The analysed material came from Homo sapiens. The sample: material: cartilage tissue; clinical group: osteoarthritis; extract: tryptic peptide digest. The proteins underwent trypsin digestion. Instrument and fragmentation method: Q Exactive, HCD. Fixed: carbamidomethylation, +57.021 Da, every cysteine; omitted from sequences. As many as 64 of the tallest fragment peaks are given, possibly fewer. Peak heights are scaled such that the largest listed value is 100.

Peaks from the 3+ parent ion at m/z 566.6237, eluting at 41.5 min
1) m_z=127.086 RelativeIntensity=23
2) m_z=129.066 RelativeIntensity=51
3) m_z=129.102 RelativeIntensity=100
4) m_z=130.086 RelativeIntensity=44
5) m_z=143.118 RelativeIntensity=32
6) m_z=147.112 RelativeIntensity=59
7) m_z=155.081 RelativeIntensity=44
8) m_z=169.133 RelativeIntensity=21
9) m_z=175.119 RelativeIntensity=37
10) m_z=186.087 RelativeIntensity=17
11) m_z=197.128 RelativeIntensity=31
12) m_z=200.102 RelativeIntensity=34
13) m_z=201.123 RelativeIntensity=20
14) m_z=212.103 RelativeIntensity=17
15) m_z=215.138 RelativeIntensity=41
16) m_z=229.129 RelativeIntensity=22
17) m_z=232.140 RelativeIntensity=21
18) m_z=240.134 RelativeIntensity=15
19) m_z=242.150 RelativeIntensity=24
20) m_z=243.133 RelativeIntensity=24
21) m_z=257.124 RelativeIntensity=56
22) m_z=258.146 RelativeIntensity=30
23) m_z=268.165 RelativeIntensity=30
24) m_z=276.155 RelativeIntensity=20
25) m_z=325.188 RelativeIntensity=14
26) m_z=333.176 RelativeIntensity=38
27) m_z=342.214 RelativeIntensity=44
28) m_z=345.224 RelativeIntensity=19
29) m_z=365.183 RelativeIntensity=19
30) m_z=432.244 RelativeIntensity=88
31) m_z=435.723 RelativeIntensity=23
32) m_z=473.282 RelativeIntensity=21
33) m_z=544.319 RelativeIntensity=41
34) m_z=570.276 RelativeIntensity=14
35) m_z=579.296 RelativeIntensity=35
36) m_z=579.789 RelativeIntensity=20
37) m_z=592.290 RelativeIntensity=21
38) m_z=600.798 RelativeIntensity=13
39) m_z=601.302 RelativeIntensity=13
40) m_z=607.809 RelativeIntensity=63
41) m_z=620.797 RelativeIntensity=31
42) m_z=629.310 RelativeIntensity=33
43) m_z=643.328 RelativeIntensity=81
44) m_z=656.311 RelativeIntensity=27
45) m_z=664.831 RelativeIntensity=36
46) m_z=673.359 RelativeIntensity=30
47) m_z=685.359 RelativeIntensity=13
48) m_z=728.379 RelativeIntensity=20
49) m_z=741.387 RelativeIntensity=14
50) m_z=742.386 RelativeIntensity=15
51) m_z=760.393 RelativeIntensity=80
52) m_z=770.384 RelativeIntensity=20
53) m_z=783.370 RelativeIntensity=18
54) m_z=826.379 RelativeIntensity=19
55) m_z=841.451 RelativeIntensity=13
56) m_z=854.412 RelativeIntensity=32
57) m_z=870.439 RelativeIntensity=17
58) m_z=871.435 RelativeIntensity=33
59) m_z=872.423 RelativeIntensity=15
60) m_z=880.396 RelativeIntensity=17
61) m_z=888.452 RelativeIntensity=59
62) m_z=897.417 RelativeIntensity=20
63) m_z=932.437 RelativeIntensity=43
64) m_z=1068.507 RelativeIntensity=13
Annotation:
147.112,y1 +K
276.155,y2 +E
333.176,y3 +G
432.244,y4 +V
760.393,y7 +RGD
932.437,y9 +GD
600.798,y11++ +PK[Carbamyl]
629.310,y12++ +G
664.831,y13++ +A
129.066,b2 +GA
200.102,b3 +A
257.124,b4 +G
129.102,y1-H2O
130.086,y1-NH3
258.146,y2-H2O
742.386,y7-H2O
592.290,y11-NH3++
620.797,y12-NH3++
656.311,y13-NH3++
229.129,a4
242.150,internal AGI
601.302,y11++ 13C
Peptide: GAAGIAGPK[Carbamyl]GDRGDVGEK (80%)